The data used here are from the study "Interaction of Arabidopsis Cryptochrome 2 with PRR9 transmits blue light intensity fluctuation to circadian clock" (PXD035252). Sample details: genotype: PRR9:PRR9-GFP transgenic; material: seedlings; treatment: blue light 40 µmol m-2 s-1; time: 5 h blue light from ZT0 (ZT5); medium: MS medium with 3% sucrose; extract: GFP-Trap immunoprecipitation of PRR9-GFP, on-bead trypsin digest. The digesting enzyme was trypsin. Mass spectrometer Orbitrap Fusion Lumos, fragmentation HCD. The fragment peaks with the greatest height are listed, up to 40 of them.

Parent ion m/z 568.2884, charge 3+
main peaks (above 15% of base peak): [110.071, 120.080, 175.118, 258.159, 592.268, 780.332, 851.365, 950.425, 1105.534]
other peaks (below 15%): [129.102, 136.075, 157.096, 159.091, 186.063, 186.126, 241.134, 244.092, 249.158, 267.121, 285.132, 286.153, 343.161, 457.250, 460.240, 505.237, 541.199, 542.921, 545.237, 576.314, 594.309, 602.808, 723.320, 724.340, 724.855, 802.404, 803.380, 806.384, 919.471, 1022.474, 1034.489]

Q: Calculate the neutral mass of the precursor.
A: 1701.843 Da, which is the difference m/z − 1.00728 multiplied by 3.

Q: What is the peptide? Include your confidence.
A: VGVNEVADLGSKEEEK (high, 99%)

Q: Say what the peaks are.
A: y7 at 806.384; y8 +L at 919.471; y8²⁺ at 460.240; y9 +D at 1034.489; y10 +A at 1105.534; y11²⁺ +V at 602.808; y13²⁺ +NE at 724.340; y15²⁺ +GV at 802.404; b2 +VG at 157.096; b12-H2O²⁺ at 576.314; a2 at 129.102; int VNE at 343.161